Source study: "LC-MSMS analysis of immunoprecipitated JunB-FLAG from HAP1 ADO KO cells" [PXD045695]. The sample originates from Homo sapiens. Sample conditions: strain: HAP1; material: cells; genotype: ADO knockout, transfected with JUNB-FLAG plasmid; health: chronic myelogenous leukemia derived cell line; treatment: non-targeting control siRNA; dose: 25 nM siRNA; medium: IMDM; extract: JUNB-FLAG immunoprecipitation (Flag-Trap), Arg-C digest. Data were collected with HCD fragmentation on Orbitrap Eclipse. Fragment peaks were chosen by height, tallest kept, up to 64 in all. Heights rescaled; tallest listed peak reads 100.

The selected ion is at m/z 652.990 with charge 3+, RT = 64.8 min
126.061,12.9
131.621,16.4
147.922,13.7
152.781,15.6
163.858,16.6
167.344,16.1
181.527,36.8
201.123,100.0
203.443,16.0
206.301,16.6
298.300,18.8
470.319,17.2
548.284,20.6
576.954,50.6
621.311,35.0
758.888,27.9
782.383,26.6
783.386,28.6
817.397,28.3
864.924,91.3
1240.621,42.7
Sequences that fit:
* DIPDYLC(+57.02)GKISFELMR (0.90)
PTMs: carbamidomethylation on C7; Molecular formula: C87H137N21O26S2; Theoretical neutral mass: 1955.9485 Da; Intensity explained: 60%; Bonds covered: 5 of 15; Protein's organism: Homo sapiens
Annotated peaks:
ion	m/z
y4	548.284
y6	782.383
y10	1240.621
y12²⁺	758.888
y14²⁺	864.924
y14³⁺	576.954
b14-H2O²⁺	817.397
a2	201.123